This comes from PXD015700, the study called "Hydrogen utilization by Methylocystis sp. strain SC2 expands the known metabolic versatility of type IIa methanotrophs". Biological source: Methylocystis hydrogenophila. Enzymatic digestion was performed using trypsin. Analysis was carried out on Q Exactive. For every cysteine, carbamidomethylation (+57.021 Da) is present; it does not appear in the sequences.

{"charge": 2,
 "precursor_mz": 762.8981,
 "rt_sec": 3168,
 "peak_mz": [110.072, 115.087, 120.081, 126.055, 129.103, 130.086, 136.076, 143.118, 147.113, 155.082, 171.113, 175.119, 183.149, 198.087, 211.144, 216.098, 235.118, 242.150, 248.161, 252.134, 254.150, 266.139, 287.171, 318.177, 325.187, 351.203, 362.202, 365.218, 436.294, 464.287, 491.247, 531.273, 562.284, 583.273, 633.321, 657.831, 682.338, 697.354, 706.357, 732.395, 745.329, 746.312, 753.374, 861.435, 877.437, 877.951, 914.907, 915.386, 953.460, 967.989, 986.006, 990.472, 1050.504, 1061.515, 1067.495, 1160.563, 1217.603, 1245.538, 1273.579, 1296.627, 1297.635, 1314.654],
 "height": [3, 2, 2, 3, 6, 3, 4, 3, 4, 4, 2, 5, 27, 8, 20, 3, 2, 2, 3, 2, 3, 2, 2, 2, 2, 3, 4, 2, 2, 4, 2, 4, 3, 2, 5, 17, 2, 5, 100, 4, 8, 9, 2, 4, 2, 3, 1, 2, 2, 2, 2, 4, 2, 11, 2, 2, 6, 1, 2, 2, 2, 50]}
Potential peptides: {"LPPGVVEEAAAENTK": "99%"}
Modifications: none; Molecular formula: C66H109N17O24; Calculated monoisotopic mass: 1523.7831 Da; Matched intensity: 75%; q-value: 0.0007; Neutral mass: 1523.782 Da
Matched peaks: y1 (147.113), y2 (248.161), y3 (362.202), y4 (491.247), y5 (562.284), y6 (633.321), y10 (1061.515), y12 (1217.603), y13 (1314.654), y13++ (657.831), y14++ (706.357), b2 (211.144), b4 (365.218), b5 (464.287), y1-H2O (129.103), y1-NH3 (130.086), y13-NH3 (1297.635), y14-H2O++ (697.354), a2 (183.149), a5 (436.294), PG internal (155.082), NT-H2O internal (198.087), NT internal (216.098), PPG internal (252.134), PGV internal (254.150), PPGV internal (351.203)